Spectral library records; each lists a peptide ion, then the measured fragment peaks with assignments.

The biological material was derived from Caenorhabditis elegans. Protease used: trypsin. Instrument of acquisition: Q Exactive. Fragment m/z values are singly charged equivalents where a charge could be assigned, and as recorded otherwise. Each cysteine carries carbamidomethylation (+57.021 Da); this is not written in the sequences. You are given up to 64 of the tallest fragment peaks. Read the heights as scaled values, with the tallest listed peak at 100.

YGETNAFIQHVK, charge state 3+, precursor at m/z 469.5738
141.065 3.5
143.118 4.9
147.044 7.0
147.113 21.8 y1
158.092 13.5
159.076 13.1
159.089 3.3
173.128 25.8
175.119 39.9
181.061 7.2
183.111 6.2
185.164 4.1
187.071 25.2
193.097 5.8 a2
196.068 3.3
197.128 11.6
201.122 7.6
203.119 3.2
209.140 3.5
211.107 7.1
215.139 15.4
216.098 6.5
217.083 6.3
221.091 12.0 b2
227.066 6.0
228.134 82.9
237.135 7.2
246.181 12.4 y2
248.115 4.5
249.096 5.4
296.196 6.0
299.664 3.9
322.187 4.9
359.239 7.7
365.192 3.5 internal-QHV
379.206 4.9 internal-IQH
383.239 20.9 y3
386.229 3.5 y6(2+)
393.226 41.6
482.226 6.0
493.287 8.0 y4-18
494.274 7.7 y4-17
501.265 23.4
511.300 7.9 y4
563.328 7.4
564.333 12.4
580.312 5.5
586.295 20.5
597.312 4.2
598.320 100.0
623.238 3.4
624.381 37.6 y5
625.254 4.3
657.324 29.7
675.354 5.6
694.380 3.0
695.381 4.9
696.373 7.4
711.403 14.7
770.421 3.0
771.449 36.0 y6
825.460 3.2 y7-17
827.438 20.4
842.489 8.0 y7
Estimated confidence: 99%

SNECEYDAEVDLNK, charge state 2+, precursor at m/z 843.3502
147.113 5.9 y1
147.628 5.2
152.056 12.3
157.060 15.3
158.845 6.1
185.055 35.9 b2-17
196.226 6.7
199.070 11.1
202.082 100.0 b2
226.117 11.6
253.781 6.4
261.154 54.3 y2
272.069 8.0 internal-EC-18
290.079 38.0 internal-EC
313.114 11.5 b3-18
314.098 21.4 b3-17
331.125 76.3 b3
348.151 8.4
374.239 38.0 y3
383.117 8.5
392.738 5.3
401.114 8.9
479.177 9.6 internal-EYDA
480.198 9.9
489.266 62.2 y4
560.275 40.6
560.506 7.2
573.224 5.9
588.336 41.5 y5
610.976 5.8
659.343 12.5
709.315 7.5
717.385 8.0 y6
744.712 7.1
788.411 32.3 y7
822.410 11.4
903.441 60.3 y8
999.383 10.9
1007.480 11.5
1066.500 83.6 y9
1094.523 9.8
1177.531 7.6 y10-18
1195.546 58.4 y10
1355.579 29.7 y11
1484.600 6.9
Estimated confidence: 99%